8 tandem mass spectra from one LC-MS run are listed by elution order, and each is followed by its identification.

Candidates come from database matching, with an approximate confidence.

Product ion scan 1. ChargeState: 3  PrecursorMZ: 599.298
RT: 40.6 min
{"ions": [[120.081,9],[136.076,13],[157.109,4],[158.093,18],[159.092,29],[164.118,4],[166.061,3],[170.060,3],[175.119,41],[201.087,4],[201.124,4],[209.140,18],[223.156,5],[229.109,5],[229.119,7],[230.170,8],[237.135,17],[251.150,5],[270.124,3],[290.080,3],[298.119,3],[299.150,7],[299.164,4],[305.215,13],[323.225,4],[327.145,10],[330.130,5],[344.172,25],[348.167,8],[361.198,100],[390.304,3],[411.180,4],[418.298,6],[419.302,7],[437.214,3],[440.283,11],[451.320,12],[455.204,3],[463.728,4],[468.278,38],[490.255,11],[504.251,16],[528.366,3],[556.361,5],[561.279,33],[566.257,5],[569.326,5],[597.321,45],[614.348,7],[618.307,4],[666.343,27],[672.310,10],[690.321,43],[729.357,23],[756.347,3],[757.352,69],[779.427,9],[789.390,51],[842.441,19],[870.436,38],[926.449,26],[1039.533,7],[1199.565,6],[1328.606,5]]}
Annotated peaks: 175.119 y1 +R, 361.198 y2 +W, 561.279 y4 +AE, 690.321 y5 +E, 789.390 y6 +V, 926.449 y7 +H, 463.728 y7++, 1039.533 y8 +L, 1199.565 y9 +C[Carbamidomethyl], 1328.606 y10 +E, 468.278 b1 +[TMTpro]-Y, 597.321 b2 +E, 757.352 b3 +C[Carbamidomethyl], 870.436 b4 +L, 504.251 b5++ +H, 618.307 b7++ +VE, 157.109 y1-H2O, 158.093 y1-NH3, 344.172 y2-NH3, 672.310 y5-H2O, 440.283 a1, 569.326 a2, 729.357 a3, 842.441 a4, 201.087 internal-EA, 201.124 internal-VE-CO, 209.140 internal-HV-CO, 223.156 internal-LH-CO, 229.119 internal-VE, 237.135 internal-HV, 251.150 internal-LH, 290.080 internal-EC[Carbamidomethyl], 330.130 internal-EAE, 411.180 internal-C[Carbamidomethyl]LH, 437.214 internal-HVEA, 136.076 imm(Y), 159.092 imm(W), 305.215 tag ion
Sequence: [TMTpro]-YEC[Carbamidomethyl]LHVEAEWR (0.99)
Source protein: Protein-tyrosine kinase 2-beta (Ptk2b, P70600)

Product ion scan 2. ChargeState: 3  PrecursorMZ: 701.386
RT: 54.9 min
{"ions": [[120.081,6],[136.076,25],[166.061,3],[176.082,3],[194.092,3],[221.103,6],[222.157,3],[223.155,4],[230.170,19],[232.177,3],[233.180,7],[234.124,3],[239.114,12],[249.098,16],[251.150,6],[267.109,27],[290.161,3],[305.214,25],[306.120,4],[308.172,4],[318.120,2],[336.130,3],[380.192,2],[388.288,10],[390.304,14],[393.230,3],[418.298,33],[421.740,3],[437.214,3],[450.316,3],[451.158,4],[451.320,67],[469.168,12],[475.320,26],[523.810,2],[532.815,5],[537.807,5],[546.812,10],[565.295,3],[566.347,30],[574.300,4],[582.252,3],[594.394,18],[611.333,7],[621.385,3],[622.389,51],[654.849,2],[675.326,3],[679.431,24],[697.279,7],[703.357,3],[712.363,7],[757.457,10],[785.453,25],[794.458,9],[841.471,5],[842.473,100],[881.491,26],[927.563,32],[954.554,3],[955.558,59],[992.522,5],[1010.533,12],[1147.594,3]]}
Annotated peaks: 451.320 y1 +K[TMTpro], 566.347 y2 +D, 679.431 y3 +L, 794.458 y4 +D, 881.491 y5 +S, 1010.533 y6 +E, 1147.594 y7 +H, 574.300 y7++, 418.298 b1 +[TMTpro]-L, 475.320 b2 +G, 622.389 b3 +F, 785.453 b4 +Y, 842.473 b5 +G, 955.558 b6 +L, 546.812 b7++ +H, 611.333 b8++ +E, 654.849 b9++ +S, 712.363 b10++ +D, 992.522 y6-H2O, 565.295 y7-H2O++, 537.807 b7-H2O++, 703.357 b10-H2O++, 390.304 a1, 594.394 a3, 757.457 a4, 927.563 a6, 223.155 internal-LH-CO, 239.114 internal-HE-CO, 249.098 internal-HE-H2O, 251.150 internal-LH, 267.109 internal-HE, 308.172 internal-GLH, 380.192 internal-LHE, 437.214 internal-GLHE, 469.168 internal-HESD, 120.081 imm(F), 136.076 imm(Y), 305.214 tag ion
Sequence: [TMTpro]-LGFYGLHESDLDK[TMTpro] (0.99)
Source protein: 2-oxoglutarate dehydrogenase complex component E1 (Ogdh, Q5XI78)

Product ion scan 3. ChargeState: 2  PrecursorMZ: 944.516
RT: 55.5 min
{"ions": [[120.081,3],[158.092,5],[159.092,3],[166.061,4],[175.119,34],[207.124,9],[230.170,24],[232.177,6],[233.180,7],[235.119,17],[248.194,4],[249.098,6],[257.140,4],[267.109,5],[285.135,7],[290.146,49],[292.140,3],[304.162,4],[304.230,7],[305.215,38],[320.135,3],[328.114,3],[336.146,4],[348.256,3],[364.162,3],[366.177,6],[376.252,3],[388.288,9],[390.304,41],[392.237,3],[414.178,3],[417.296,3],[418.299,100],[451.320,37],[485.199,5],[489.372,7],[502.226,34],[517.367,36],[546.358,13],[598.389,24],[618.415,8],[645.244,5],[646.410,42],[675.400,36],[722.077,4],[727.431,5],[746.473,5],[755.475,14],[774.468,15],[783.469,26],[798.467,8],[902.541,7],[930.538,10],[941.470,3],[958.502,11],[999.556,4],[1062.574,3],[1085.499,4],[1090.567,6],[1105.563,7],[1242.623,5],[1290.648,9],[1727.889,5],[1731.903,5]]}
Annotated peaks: 451.320 y1 +K[TMTpro], 598.389 y2 +F, 727.431 y3 +E, 798.467 y4 +A, 958.502 y5 +C[Carbamidomethyl], 1105.563 y6 +F, 1242.623 y7 +H, 418.299 b1 +[TMTpro]-L, 517.367 b2 +V, 646.410 b3 +E, 783.469 b4 +H, 930.538 b5 +F, 1090.567 b6 +C[Carbamidomethyl], 1290.648 b8 +AE, 941.470 y5-NH3, 390.304 a1, 489.372 a2, 618.415 a3, 755.475 a4, 902.541 a5, 1062.574 a6, 249.098 internal-EH-H2O, 257.140 internal-HF-CO, 267.109 internal-EH, 285.135 internal-HF, 366.177 internal-VEH, 414.178 internal-EHF, 120.081 imm(F), 305.215 tag ion
Sequence: [TMTpro]-LVEHFC[Carbamidomethyl]AEFK[TMTpro] (0.99)
Source protein: Heat shock protein 105 kDa (Hsph1, Q66HA8)

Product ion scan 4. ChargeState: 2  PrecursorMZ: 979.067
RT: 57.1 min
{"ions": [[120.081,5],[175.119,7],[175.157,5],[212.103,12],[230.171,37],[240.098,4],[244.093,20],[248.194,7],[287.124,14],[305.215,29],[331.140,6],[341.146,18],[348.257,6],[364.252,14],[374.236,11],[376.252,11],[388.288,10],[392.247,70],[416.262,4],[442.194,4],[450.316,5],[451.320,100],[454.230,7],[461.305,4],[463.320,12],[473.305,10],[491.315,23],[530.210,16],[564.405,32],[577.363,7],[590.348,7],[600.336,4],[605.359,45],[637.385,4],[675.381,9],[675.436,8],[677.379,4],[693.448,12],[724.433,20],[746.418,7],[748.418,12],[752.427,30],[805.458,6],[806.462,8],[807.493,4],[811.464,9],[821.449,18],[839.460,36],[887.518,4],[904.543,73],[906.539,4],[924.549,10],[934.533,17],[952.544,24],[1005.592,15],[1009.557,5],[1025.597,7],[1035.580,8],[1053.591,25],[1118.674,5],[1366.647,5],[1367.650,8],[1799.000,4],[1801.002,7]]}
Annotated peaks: 451.320 y1 +K[TMTpro], 564.405 y2 +I, 693.448 y3 +E, 807.493 y4 +N, 904.543 y5 +P, 1005.592 y6 +T, 1118.674 y7 +L, 392.247 b1 +[TMTpro]-S, 491.315 b2 +V, 605.359 b3 +N, 752.427 b4 +F, 839.460 b5 +S, 952.544 b6 +L, 1053.591 b7 +T, 675.436 y3-H2O, 887.518 y5-NH3, 473.305 b2-H2O, 821.449 b5-H2O, 934.533 b6-H2O, 1035.580 b7-H2O, 364.252 a1, 463.320 a2, 577.363 a3, 724.433 a4, 811.464 a5, 924.549 a6, 1025.597 a7, 212.103 internal-PN, 244.093 internal-NE, 341.146 internal-PNE, 442.194 internal-TPNE, 454.230 internal-PNEI, 120.081 imm(F), 305.215 tag ion
Sequence: [TMTpro]-SVNFSLTPNEIK[TMTpro] (0.99)
Source protein: Microtubule-associated protein 1B (Map1b, P15205)

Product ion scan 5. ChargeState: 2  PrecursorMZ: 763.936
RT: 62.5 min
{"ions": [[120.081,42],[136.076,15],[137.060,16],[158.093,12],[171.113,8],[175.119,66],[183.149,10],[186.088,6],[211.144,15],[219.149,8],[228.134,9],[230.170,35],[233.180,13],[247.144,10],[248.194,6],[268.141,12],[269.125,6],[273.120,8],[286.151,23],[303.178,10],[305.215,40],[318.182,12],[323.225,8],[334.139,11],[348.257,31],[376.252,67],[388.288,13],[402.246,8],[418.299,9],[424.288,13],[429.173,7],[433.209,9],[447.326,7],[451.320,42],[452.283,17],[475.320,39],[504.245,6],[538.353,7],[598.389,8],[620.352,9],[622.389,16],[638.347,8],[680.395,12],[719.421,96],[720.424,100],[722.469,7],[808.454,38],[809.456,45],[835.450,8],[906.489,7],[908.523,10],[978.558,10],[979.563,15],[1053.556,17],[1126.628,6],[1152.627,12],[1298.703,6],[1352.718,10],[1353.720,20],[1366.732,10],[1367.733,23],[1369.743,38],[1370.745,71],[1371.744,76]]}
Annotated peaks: 175.119 y1 +R, 303.178 y2 +Q, 402.246 y3 +V, 620.352 y5 +AF, 719.421 y6 +V, 376.252 b1 +[TMTpro]-A, 475.320 b2 +V, 622.389 b3 +F, 808.454 b5 +AD, 978.558 b7 +VA, 158.093 y1-NH3, 286.151 y2-NH3, 348.257 a1, 447.326 a2, 318.182 internal-VFA, 334.139 internal-FAD, 433.209 internal-VFAD, 120.081 imm(F), 305.215 tag ion
Sequence: [TMTpro]-AVFADVAFVQR (0.99)
Source protein: Threonine synthase-like 2 (Thnsl2, Q5M7T9)

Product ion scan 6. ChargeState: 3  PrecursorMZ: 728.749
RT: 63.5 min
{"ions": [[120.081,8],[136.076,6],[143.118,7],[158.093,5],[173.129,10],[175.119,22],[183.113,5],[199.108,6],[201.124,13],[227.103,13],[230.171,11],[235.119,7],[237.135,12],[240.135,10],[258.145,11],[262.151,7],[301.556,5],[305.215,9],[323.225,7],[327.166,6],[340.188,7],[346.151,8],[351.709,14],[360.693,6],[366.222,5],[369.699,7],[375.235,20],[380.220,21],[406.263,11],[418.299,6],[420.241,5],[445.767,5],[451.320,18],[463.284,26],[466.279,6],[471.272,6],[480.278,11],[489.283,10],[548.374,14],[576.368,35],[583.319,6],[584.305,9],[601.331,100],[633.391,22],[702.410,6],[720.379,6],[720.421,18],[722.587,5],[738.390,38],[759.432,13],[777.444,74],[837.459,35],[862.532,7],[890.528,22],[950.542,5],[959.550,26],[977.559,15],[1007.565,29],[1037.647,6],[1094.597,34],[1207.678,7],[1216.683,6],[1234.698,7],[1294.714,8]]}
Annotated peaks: 175.119 y1 +R, 262.151 y2 +S, 375.235 y3 +L, 601.331 y5 +PE, 738.390 y6 +H, 369.699 y6++, 837.459 y7 +V, 950.542 y8 +I, 1007.565 y9 +G, 1094.597 y10 +S, 1207.678 y11 +L, 1294.714 y12 +S, 406.263 b1 +[TMTpro]-T, 463.284 b2 +G, 576.368 b3 +I, 633.391 b4 +G, 720.421 b5 +S, 777.444 b6 +G, 890.528 b7 +L, 977.559 b8 +S, 1234.698 b11 +LSG, 158.093 y1-NH3, 583.319 y5-H2O, 584.305 y5-NH3, 720.379 y6-H2O, 360.693 y6-H2O++, 702.410 b5-H2O, 759.432 b6-H2O, 959.550 b8-H2O, 1216.683 b11-H2O, 548.374 a3, 862.532 a7, 173.129 internal-LS-CO, 183.113 internal-LS-H2O, 199.108 internal-PE-CO, 201.124 internal-LS, 227.103 internal-PE, 235.119 internal-HP, 237.135 internal-VH, 240.135 internal-IGS-H2O, 258.145 internal-IGS, 340.188 internal-PEL, 305.215 tag ion
Sequence: [TMTpro]-TGIGSGLSLSGIVHPELSR (0.99)
Source protein: Very long-chain specific acyl-CoA dehydrogenase, mitochondrial (Acadvl, P45953)

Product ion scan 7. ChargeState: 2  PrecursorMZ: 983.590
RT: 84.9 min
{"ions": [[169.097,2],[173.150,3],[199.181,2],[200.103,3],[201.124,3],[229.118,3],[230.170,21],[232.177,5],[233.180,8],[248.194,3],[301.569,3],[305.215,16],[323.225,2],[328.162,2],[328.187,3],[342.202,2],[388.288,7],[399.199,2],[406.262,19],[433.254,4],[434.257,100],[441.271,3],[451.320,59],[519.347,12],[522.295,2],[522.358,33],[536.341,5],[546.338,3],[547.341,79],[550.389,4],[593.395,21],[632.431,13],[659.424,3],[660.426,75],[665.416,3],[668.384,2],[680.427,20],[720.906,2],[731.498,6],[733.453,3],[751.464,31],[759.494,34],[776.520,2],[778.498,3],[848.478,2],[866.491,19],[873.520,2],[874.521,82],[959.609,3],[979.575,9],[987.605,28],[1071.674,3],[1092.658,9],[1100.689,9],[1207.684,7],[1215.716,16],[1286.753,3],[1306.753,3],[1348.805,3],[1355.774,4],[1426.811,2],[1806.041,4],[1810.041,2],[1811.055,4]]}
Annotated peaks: 451.320 y1 +K[TMTpro], 522.358 y2 +A, 593.395 y3 +A, 680.427 y4 +S, 751.464 y5 +A, 866.491 y6 +D, 979.575 y7 +I, 1092.658 y8 +L, 1207.684 y9 +D, 1306.753 y10 +V, 434.257 b1 +[TMTpro]-E, 547.341 b2 +L, 660.426 b3 +L, 759.494 b4 +V, 874.521 b5 +D, 987.605 b6 +L, 1100.689 b7 +I, 1215.716 b8 +D, 1286.753 b9 +A, 733.453 y5-H2O, 848.478 y6-H2O, 1355.774 b10-H2O, 1426.811 b11-H2O, 406.262 a1, 519.347 a2, 632.431 a3, 731.498 a4, 959.609 a6, 201.124 internal-DL-CO, 229.118 internal-DL, 328.187 internal-LVD, 342.202 internal-DLI, 441.271 internal-LLVD, 305.215 tag ion
Sequence: [TMTpro]-ELLVDLIDASAAK[TMTpro] (0.99)

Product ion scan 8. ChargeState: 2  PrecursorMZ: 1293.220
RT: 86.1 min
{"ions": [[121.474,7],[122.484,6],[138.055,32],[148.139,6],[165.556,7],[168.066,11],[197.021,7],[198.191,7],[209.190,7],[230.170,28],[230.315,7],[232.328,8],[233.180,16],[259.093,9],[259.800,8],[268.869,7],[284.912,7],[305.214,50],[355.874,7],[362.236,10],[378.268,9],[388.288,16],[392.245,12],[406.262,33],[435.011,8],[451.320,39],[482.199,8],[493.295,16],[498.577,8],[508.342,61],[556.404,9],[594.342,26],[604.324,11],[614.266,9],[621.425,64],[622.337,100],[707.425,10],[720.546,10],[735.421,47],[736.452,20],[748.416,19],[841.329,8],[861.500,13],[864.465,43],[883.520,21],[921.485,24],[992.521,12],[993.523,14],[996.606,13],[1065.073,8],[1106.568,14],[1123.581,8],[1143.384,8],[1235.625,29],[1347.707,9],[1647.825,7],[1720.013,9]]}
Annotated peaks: 451.320 y1 +K[TMTpro], 508.342 y2 +G, 621.425 y3 +L, 736.452 y4 +D, 883.520 y5 +F, 996.606 y6 +L, 861.500 y13++, 406.262 b1 +[TMTpro]-T, 493.295 b2 +S, 622.337 b3 +E, 735.421 b4 +I, 864.465 b5 +E, 921.485 b6 +G, 992.521 b7 +A, 1106.568 b8 +N, 1347.707 b10 +QL, 604.324 b3-H2O, 378.268 a1, 594.342 a3, 707.425 a4, 305.214 tag ion, 993.523 b7 M+1
Sequence: [TMTpro]-TSEIEGANQLLELFDLGK[TMTpro] (0.99)
Source protein: Magnesium-dependent phosphatase 1 (Mdp1, D4A4U3)

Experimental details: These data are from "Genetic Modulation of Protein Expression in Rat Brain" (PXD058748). The analysed material came from Rattus norvegicus. Brain proteomes of two parental rat strains and 29 HXB/BXH recombinant inbred strains were profiled by TMT-based proteomics to map genetic regulation of protein expression. Runs are fractions of pooled TMT-labelled samples, so individual strains are mixed within each run. Conditions of this sample: material: whole brain. The sample was digested using trypsin. Measured on Orbitrap Fusion (HCD).